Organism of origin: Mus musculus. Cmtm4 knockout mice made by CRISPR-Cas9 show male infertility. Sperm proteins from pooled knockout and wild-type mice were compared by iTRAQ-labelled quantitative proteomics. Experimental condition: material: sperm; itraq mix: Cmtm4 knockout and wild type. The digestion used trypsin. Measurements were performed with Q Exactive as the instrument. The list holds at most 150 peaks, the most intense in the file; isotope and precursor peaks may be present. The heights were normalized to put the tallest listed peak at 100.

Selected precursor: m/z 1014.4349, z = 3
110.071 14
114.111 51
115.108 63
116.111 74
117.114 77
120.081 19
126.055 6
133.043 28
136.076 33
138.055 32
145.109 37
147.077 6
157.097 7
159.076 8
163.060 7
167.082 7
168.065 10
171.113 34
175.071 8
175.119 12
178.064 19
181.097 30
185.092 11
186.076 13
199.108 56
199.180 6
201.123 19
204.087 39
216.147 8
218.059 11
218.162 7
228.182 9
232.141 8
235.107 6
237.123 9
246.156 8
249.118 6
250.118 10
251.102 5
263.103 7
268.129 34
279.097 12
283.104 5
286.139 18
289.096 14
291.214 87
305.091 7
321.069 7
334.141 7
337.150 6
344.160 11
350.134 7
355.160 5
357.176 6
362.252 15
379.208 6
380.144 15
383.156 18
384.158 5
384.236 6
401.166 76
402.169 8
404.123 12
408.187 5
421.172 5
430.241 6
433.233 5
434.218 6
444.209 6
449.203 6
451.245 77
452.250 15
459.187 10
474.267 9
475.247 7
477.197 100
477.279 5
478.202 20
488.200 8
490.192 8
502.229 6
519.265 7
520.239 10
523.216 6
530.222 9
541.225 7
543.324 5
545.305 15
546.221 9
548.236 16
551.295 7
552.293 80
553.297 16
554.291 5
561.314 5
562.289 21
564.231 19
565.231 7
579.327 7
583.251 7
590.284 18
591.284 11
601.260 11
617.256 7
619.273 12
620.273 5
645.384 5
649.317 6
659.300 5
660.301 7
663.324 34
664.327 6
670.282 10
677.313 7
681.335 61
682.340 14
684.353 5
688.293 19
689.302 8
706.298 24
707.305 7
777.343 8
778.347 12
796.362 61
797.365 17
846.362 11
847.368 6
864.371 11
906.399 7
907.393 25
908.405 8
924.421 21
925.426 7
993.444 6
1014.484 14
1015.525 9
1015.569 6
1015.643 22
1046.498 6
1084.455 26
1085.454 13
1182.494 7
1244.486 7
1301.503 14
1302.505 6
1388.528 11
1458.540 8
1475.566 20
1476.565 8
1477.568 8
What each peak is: 477.197 = int PTYD | 291.214 = y1 | 552.293 = y3 | 117.114 = reporter | 451.245 = y2 | 401.166 = int PTSD | 116.111 = reporter | 115.108 = reporter | 681.335 = y4 | 796.362 = y5 | 114.111 = reporter | 145.109 = intact tag | 268.129 = int SPT-H2O | 663.324 = y4-H2O | 136.076 = imm(Y) | 133.043 = imm(C(cam)) | 1084.455 = y7 | 907.393 = y6-NH3 | 706.298 = b7 | 924.421 = y6 | 1475.566 = y11 | 478.202 = int PTYD iso1 | 688.293 = b7-H2O | 120.081 = imm(F) | 286.139 = int SPT | 590.284 = int PTYDL | 797.365 = y5 iso1 | 553.297 = y3 iso1 | 548.236 = int PTSDF | 380.144 = int TYD | 452.250 = y2 iso1 | 682.340 = y4 iso1 | 1301.503 = y9 | 1085.454 = y7 iso1 | 404.123 = int C[Carbamidomethyl]QD | 778.347 = y5-H2O | 619.273 = int PTSDFA | 591.284 = int PTYDL iso1 | 864.371 = b9 | 1388.528 = y10 | 846.362 = b9-H2O | 1476.565 = y11 iso1 | 402.169 = int PTSD iso1 | 1458.540 = y11-NH3 | 159.076 = b2 | 689.302 = b7-H2O iso1 | 777.343 = b8 | 1477.568 = y11 iso2 | 541.225 = b6-H2O | 350.134 = int SDF | 707.305 = b7 iso1 | 305.091 = int SGC[Carbamidomethyl] | 1244.486 = y8 | 334.141 = int DFA | 925.426 = y6 iso1 | 847.368 = b9-H2O iso1 | 444.209 = b5 | 357.176 = b4 | 434.218 = y2-NH3 | 664.327 = y4-H2O iso1 | 449.203 = int SPTY | 1302.505 = y9 iso1 | 620.273 = int PTSDFA iso1 | 433.233 = y2-H2O | 421.172 = int SDFA
Proposed peptide: ASPTSDFASPTYDLISSGC[Carbamidomethyl]C[Carbamidomethyl]QDETC[Carbamidomethyl]K[iTRAQ4plex] (99%)
Modifications: carbamidomethylation on C19, carbamidomethylation on C20, carbamidomethylation on C25 and an iTRAQ 4-plex tag on K26 | Formula: C122[13C]3H193N32[15N]O49S3 | Precursor error: -1.0 ppm | Share of listed intensity explained: 63% | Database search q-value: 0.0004 | Source protein: CUB and zona pellucida-like domain-containing protein 1 (Cuzd1, P70412) | Residues: 444-469 | Protein's organism: Mus musculus | Order not fixed by the main ion series: A1-S2, P3-T4, D6-F7, P10-I15